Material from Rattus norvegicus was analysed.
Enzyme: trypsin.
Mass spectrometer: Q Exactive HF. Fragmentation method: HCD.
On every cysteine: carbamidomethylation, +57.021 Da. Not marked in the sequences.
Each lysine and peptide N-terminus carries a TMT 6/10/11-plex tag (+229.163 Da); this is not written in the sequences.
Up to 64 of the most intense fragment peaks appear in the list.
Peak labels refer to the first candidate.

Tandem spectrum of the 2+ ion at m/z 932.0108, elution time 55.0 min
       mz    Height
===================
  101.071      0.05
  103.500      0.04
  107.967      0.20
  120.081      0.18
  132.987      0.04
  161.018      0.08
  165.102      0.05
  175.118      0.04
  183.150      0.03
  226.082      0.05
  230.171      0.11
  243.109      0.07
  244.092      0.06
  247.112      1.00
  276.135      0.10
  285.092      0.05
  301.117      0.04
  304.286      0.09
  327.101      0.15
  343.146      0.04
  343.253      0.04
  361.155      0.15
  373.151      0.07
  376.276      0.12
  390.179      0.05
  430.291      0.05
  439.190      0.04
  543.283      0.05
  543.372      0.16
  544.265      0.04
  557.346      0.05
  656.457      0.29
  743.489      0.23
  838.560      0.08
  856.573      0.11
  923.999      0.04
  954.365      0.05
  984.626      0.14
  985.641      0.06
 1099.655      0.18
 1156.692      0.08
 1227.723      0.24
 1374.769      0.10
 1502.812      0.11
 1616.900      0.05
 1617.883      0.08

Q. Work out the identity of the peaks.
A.
247.112: y2 +PM
361.155: y3 +N
430.291: b2 +SL
543.372: b3 +L
656.457: b4 +L
743.489: b5 +S
856.573: b6 +L
984.626: b7 +Q
1099.655: b8 +D
1156.692: b9 +G
1227.723: b10 +A
1374.769: b11 +F
1502.812: b12 +Q
1616.900: b13 +N
343.146: y3-H2O
838.560: b6-H2O
243.109: internal QN
244.092: internal QD
276.135: internal FQ
301.117: internal QDG
390.179: internal FQN
101.071: imm. Q
120.081: imm. F
230.171: whole tag

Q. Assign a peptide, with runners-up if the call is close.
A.
1. SLLLSLQDGAFQNPM 90%

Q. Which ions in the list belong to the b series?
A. b2, b3, b4, b5, b6, b7, b8, b9, b10, b11, b12 and b13.

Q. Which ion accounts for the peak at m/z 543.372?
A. The peak at m/z 543.372 comes from b3, that is, the first 3 residues (SLL), charge 1+.

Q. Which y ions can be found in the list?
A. y2 and y3.

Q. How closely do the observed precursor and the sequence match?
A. A theoretical m/z of 931.9978 puts the error at +13.9 ppm.